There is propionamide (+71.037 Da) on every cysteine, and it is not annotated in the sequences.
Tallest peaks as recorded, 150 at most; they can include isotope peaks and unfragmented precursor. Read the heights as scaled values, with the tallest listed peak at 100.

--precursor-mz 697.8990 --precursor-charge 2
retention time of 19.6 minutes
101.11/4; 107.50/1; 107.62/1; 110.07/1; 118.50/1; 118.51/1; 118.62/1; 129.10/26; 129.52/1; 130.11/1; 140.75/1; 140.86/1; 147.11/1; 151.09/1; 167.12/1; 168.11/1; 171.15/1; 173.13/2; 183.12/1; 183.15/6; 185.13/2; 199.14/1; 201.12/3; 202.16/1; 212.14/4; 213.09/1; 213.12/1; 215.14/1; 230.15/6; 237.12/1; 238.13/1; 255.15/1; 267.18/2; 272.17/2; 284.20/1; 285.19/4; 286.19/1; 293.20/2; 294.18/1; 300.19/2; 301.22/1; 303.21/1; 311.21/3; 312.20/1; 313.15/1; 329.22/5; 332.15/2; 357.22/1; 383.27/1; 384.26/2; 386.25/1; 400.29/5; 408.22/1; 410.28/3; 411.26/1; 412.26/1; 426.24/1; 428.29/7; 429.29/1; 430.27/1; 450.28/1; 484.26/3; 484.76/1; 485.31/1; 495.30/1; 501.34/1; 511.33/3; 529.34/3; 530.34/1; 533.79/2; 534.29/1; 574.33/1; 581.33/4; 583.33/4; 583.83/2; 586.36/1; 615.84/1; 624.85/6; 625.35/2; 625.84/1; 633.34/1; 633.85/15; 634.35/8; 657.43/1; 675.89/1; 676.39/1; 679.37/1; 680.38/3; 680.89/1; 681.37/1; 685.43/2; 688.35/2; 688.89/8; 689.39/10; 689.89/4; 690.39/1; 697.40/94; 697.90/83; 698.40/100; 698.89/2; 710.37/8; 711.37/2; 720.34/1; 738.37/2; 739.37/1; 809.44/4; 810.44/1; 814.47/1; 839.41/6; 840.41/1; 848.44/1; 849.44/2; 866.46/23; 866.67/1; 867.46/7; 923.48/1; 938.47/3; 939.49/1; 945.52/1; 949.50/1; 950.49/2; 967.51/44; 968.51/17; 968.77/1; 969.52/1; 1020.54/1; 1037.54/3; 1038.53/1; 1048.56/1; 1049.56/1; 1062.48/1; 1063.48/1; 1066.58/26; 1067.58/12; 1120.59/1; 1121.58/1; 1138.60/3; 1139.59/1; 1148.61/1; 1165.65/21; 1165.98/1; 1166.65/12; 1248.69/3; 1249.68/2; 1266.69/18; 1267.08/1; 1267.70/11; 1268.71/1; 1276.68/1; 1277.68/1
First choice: KTVVTGVEMFRK (firm)
PTMs: none
Chemical formula: C62H107N17O17S
Intensity explained: 75%
Bond coverage: 11 of 11
Assignments: 101.11 a(1) | 129.10 y(1)-18 | 130.11 y(1)-18 isotope | 147.11 y(1) | 171.15 int VV-28 | 173.13 int TV-28 | 183.12 int TV-18 | 199.14 int VV | 201.12 int TV | 202.16 a(2) | 212.14 b(2)-18 | 213.12 b(2)-17 | 230.15 b(2) | 286.19 y(2)-17 | 300.19 int TVV | 301.22 a(3) | 303.21 y(2) | 311.21 b(3)-18 | 329.22 b(3) | 357.22 int VVTG | 400.29 a(4) | 410.28 b(4)-18 | 411.26 b(4)-17 | 428.29 b(4) | 429.29 b(4) isotope | 450.28 y(3) | 484.26 y(8)^2+ | 501.34 a(5) | 511.33 b(5)-18 | 529.34 b(5) | 530.34 b(5) isotope | 533.79 y(9)^2+ | 534.29 y(9)^2+ isotope | 581.33 y(4) | 583.33 y(10)^2+ | 583.83 y(10)^2+ isotope | 586.36 b(6) | 615.84 b(11)-18^2+ | 624.85 b(11)^2+ | 625.35 b(11)^2+ isotope | 633.85 y(11)^2+ | 634.35 y(11)^2+ isotope | 657.43 a(7) | 685.43 b(7) | 688.89 prec-18^2+ | 689.39 prec-17^2+ | 697.90 prec^2+ | 698.40 prec^2+ isotope | 710.37 y(5) | 711.37 y(5) isotope | 809.44 y(6) | 810.44 y(6) isotope | 814.47 b(8) | 848.44 y(7)-18 | 849.44 y(7)-17 | 866.46 y(7) | 867.46 y(7) isotope | 945.52 b(9) | 949.50 y(8)-18 | 950.49 y(8)-17 | 967.51 y(8) | 968.51 y(8) isotope | 969.52 y(8) 2nd isotope | 1048.56 y(9)-18 | 1049.56 y(9)-17 | 1066.58 y(9) | 1067.58 y(9) isotope | 1148.61 y(10)-17 | 1165.65 y(10) | 1166.65 y(10) isotope | 1248.69 b(11) | 1249.68 b(11) isotope | 1266.69 y(11) | 1267.70 y(11) isotope | 1268.71 y(11) 2nd isotope

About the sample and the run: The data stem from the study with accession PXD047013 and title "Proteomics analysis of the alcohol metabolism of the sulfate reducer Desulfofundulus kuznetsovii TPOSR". Sample origin: Desulfofundulus sp. TPOSR. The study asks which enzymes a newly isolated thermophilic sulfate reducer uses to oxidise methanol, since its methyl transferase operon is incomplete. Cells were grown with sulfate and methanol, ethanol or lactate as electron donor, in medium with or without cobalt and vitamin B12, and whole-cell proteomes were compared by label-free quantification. Sample details: strain: TPOSR (DSM 110707); genome: GCF_011393055.1; material: cells; treatment: lactate (20 mM) as electron donor; time: mid-exponential phase. Proteolysis: trypsin. The spectra come from Orbitrap Exploris 480, and fragmentation was by HCD.